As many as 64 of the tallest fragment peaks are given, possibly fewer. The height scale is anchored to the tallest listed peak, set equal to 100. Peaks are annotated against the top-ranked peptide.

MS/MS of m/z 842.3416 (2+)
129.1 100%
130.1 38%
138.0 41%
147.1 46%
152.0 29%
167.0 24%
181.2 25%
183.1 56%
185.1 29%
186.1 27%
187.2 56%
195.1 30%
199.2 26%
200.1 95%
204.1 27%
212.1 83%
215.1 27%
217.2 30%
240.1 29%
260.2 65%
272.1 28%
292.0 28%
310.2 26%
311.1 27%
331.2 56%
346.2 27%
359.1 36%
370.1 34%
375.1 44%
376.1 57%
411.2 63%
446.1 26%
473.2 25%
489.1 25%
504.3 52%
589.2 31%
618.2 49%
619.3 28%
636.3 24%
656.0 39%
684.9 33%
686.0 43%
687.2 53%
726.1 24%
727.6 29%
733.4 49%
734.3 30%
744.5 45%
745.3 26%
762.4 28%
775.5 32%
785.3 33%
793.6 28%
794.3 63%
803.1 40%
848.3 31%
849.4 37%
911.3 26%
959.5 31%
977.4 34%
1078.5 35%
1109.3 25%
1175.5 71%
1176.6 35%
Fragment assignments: y1 +K at 147.1; y2 +L at 260.2; y3 +D at 375.1; y4 +E at 504.3; y5 +N at 618.2; y6 +D at 733.4; y7 +D at 848.3; y8 +E at 977.4; y8^2+ at 489.1; y9 +T at 1078.5; y10 +P at 1175.5; b2 +AQ at 200.1; y1-H2O at 129.1; b2-NH3 at 183.1; b3-H2O at 310.2; b3-NH3 at 311.1; b4-H3PO4 at 411.2; b5-NH3 at 589.2; parent-H3PO4^2+ at 793.6; y6 iso1 at 734.3; y10 iso1 at 1176.6
First choice: AQQT(+79.97)PTEDDNEDLK - secure
Elemental formula: C64H103N18O33P
Calculated mass: 1682.6673 Da
Share of listed intensity explained: 40%
Source protein: Microtubule cross-linking factor 3 (Mtcl3, Q6NZL0)
Measured neutral mass: 1682.669 Da

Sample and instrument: The sample comes from Mus musculus. Measurements were performed with Orbitrap Fusion Lumos as the instrument. Fragment m/z values are accurate only to about 0.5.